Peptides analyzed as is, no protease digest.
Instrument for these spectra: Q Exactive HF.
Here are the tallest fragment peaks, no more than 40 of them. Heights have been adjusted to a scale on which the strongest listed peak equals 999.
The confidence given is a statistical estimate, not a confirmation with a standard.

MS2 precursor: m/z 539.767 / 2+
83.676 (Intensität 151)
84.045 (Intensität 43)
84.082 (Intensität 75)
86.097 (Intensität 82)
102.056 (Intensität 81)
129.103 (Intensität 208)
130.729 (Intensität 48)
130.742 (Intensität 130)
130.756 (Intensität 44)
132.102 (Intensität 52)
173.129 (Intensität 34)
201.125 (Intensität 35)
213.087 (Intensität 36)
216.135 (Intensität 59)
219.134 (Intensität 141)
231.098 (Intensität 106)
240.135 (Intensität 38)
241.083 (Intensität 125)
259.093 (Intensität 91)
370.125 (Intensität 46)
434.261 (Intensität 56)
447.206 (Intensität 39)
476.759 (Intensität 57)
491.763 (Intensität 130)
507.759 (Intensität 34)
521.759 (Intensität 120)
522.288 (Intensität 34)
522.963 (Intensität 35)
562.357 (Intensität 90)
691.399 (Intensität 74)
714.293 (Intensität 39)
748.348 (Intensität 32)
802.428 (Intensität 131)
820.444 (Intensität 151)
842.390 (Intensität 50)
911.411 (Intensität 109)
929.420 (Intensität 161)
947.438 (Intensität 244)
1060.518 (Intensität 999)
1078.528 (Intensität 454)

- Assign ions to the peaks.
  y1 +L: 132.102
y2 +S: 219.134
y4 +SK: 434.261
y5 +K: 562.357
y6 +E: 691.399
y7 +E: 820.444
b2 +EE: 259.093
b8: 947.438
y2-H2O: 201.125
y7-H2O: 802.428
b2-H2O: 241.083
b3-H2O: 370.125
b6-H2O: 714.293
b7-H2O: 842.390
b8-H2O: 929.420
a1: 102.056
a2: 231.098
prec: 1078.528
imm E-H2O: 84.045
imm K-NH3: 84.082
imm L/I: 86.097

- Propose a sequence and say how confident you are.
  1) EEEEKSKSL [almost certain, 99%]

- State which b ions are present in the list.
  b2 and b8.